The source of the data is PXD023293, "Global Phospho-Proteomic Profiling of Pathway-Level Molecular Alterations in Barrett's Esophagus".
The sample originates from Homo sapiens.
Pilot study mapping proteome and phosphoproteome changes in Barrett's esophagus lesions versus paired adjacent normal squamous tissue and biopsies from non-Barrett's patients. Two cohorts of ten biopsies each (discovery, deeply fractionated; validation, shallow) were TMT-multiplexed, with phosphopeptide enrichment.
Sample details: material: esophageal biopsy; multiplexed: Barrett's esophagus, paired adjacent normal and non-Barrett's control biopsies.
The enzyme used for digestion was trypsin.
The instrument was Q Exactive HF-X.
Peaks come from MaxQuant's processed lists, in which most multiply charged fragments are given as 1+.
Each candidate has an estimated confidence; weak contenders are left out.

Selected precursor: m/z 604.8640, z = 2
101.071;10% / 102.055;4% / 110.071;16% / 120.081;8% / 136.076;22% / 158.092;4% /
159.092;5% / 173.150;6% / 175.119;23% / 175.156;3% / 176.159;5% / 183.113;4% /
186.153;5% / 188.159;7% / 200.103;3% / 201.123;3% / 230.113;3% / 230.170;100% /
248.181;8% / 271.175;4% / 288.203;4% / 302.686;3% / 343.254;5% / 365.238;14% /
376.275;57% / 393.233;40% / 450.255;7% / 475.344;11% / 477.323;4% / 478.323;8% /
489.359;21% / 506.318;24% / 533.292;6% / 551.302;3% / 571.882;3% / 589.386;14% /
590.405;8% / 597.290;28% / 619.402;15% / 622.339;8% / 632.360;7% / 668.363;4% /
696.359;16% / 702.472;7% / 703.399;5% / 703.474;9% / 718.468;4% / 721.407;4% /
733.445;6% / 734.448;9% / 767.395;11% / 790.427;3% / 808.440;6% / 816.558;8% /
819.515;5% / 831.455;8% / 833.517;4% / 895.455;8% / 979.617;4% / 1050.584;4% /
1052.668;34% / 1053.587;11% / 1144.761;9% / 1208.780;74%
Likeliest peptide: [+229.1629]-SAYAVSLLR [probable]
Formula: C52[13C]4H94N13[15N]O15 | Monoisotopic mass: 1207.7128 Da | Error: +0.6 ppm | Cleavages seen: 6 of 8 | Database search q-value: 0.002 | Observed mass: 1207.713 Da | Order not fixed by the main ion series: S1-Y3
Peak annotations: 175.119 (y1+), 288.203 (y2+), 551.302 (b3+), 622.339 (b4+), 721.407 (b5+), 808.440 (b6+), 158.092 (y1-NH3+), 271.175 (y2-NH3+), 533.292 (b3-H2O+), 703.399 (b5-H2O+), 790.427 (b6-H2O+), 136.076 (immonium Y), 230.170 (tag ion)